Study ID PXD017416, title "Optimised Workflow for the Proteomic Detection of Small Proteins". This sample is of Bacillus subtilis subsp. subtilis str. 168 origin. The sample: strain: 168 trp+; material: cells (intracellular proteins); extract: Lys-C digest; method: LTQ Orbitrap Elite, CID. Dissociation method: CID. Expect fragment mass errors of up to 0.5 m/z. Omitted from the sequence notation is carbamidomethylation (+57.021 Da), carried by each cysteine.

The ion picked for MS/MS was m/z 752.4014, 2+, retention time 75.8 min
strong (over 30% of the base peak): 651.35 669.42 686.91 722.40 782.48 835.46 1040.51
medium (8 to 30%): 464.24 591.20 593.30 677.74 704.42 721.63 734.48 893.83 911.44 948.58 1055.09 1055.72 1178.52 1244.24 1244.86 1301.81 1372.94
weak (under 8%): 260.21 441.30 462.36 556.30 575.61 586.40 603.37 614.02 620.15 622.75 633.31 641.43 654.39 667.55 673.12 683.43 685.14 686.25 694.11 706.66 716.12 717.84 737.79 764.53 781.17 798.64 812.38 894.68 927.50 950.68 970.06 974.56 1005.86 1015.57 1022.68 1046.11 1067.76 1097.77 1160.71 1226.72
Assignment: IVLDDLIEEGFGAL - 99%
Modifications: none | Chemical formula: C69H110N14O23 | Mass error: +0.9 ppm | Protein match: (R,R)-butanediol dehydrogenase (bdhA, O34788) | Location: 319-332 | Taxon: Bacillus subtilis | Order not fixed by the main ion series: I1-L3, A13-L14
Peak identities:
| m/z | ion |
|---|---|
| 260.21 | y3 |
| 441.30 | b4 |
| 464.24 | y5 |
| 556.30 | b5 |
| 593.30 | y6 |
| 641.43 | a6 |
| 651.35 | b6-H2O |
| 669.42 | b6 |
| 704.42 | y7-H2O |
| 722.40 | y7 |
| 764.53 | b7-H2O |
| 782.48 | b7 |
| 835.46 | y8 |
| 911.44 | b8 |
| 948.58 | y9 |
| 1022.68 | b9-H2O |
| 1040.51 | b9 |
| 1097.77 | b10 |
| 1160.71 | y11-H2O |
| 1178.52 | y11 |
| 1226.72 | b11-H2O |
| 1244.86 | b11 |
| 1301.81 | b12 |